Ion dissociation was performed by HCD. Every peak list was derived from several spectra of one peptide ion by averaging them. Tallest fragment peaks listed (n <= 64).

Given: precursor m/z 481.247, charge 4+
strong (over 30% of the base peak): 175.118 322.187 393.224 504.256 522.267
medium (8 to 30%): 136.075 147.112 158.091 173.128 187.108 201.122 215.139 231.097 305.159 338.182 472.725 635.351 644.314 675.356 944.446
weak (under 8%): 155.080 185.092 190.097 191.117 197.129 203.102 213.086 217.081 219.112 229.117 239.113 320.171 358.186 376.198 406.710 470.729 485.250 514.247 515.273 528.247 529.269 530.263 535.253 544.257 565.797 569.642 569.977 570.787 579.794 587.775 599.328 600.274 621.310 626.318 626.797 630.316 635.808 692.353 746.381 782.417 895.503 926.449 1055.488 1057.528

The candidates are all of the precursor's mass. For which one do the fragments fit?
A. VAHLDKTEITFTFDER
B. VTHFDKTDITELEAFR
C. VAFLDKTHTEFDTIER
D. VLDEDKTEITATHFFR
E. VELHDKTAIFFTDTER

B, sequence VTHFDKTDITELEAFR.

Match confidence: 99%
Peak identities: 158.091 [y1-NH3], 173.128 [a2], 175.118 [y1], 191.117 [internal AF-CO], 197.129 [internal IT-H2O], 201.122 [b2], 203.102 [internal TE-CO], 213.086 [internal TE-H2O], 215.139 [internal IT], 217.081 [internal TD], 219.112 [internal AF], 229.117 [internal DI], 231.097 [internal TE], 239.113 [internal TH], 305.159 [y2-NH3], 320.171 [b3-H2O], 322.187 [y2], 338.182 [b3], 376.198 [y3-NH3], 393.224 [y3], 472.725 [b8 2+], 485.250 [b4], 504.256 [y4-H2O], 522.267 [y4], 529.269 [b9 2+], 570.787 [b10-H2O 2+], 579.794 [b10 2+], 600.274 [b5], 635.351 [y5], 644.314 [b11 2+], 746.381 [y6-H2O], 944.446 [b8], 1057.528 [b9]